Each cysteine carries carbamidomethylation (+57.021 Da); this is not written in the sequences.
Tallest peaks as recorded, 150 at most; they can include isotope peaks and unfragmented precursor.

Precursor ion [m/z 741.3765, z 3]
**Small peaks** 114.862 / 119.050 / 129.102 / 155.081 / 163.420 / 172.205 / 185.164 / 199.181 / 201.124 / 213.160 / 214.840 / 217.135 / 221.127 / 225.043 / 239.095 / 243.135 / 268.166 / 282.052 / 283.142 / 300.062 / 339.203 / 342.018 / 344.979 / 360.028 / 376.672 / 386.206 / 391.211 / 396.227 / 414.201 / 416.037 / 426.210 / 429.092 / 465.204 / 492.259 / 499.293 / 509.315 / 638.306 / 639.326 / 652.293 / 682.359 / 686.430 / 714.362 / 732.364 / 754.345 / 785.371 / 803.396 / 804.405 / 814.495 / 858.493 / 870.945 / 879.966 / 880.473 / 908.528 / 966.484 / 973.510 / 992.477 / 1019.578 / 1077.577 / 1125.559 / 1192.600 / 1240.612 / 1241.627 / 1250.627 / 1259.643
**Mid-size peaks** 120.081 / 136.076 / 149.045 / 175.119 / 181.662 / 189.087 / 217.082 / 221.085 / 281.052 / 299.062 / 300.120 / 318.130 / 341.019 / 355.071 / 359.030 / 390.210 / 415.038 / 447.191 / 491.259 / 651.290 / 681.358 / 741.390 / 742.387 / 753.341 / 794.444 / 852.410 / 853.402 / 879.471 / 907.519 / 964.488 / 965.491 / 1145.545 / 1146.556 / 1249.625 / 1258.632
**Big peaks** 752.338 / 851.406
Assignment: SETFPGLAGLGDLIVTCTSQR - near certain
PTMs: only the fixed ones
Chemical formula: C95H156N26O33S
Monoisotopic mass: 2221.1049 Da
Precursor mass error: +1.3 ppm
Intensity explained: 57%
Bond coverage: 15 of 20
Source protein: Glycerol-3-phosphate dehydrogenase [NAD(P)+] 1 (gpsA1, P9WN75)
Organism: Mycobacterium tuberculosis
Matched peaks: 175.119: y1; 390.210: y3; 491.259: y4; 651.290: y5; 752.338: y6; 376.672: y6²⁺; 851.406: y7; 426.210: y7²⁺; 964.488: y8; 1077.577: y9; 1192.600: y10; 1249.625: y11; 879.471: y17²⁺; 217.082: b2; 318.130: b3; 465.204: b4; 732.364: b7; 803.396: b8; 973.510: b10; 1145.545: b12; 1258.632: b13; 870.945: y17-NH3²⁺; 300.120: b3-H2O; 447.191: b4-H2O; 1240.612: b13-H2O; 189.087: a2; 155.081: int(PG); 185.164: int(IV-CO); 201.124: int(VT); 213.160: int(IV); 268.166: int(PGL); 339.203: int(PGLA); 396.227: int(PGLAG); 120.081: imm F; 391.211: y3 M+1; 492.259: y4 M+1; 652.293: y5 M+1; 753.341: y6 M+1; 754.345: y6 M+2; 804.405: b8 M+1; 852.410: y7 M+1; 879.966: y17²⁺ M+1; 880.473: y17²⁺ M+2; 965.491: y8 M+1; 1146.556: b12 M+1; 1250.627: y11 M+1; 1259.643: b13 M+1

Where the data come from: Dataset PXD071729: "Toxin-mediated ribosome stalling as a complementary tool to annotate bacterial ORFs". The sample material stems from Mycobacterium tuberculosis H37Rv. Peptides were generated by digestion with trypsin. Note that the instrument was Orbitrap Eclipse.